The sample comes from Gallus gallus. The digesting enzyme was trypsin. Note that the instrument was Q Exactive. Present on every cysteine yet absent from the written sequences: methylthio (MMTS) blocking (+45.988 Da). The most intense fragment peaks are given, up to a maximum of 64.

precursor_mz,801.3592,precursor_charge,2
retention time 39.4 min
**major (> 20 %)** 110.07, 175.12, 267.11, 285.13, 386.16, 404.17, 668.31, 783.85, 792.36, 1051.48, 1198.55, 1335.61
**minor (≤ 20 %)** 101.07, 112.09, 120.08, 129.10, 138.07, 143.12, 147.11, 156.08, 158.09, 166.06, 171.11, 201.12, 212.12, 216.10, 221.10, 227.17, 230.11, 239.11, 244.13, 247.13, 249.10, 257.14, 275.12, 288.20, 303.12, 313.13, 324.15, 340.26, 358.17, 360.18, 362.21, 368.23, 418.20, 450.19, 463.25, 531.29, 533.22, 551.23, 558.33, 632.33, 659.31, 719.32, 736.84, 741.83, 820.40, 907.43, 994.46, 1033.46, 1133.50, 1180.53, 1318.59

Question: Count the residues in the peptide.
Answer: Length: 14 residues.

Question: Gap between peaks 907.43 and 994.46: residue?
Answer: Here the gap is 87.03, a match for serine (S) with its residue mass of 87.03.

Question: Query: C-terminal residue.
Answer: Arginine, R.

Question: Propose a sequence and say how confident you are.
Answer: EHHFGSSGMTLNER
ID confidence: 99%

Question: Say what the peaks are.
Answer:
1198.55	y11
1051.48	y10
668.31	y12 2+
110.07	immonium H
386.16	b3-H2O
267.11	b2
404.17	b3
1335.61	y12
792.36	precursor-H2O 2+
285.13	int. HF
175.12	y1
257.14	int. HF-CO
994.46	y9
249.10	b2-H2O
907.43	y8
736.84	y13 2+
659.31	y12-H2O 2+
820.40	y7
275.12	int. HH
1180.53	y11-H2O
551.23	b4
533.22	b4-H2O
632.33	y5
418.20	y3
239.11	a2
1318.59	y12-NH3
531.29	y4
247.13	int. HH-CO
120.08	immonium F
158.09	y1-NH3

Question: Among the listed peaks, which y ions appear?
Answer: y1, y3, y4, y5, y7, y8, y9, y10, y11, y12 and y13.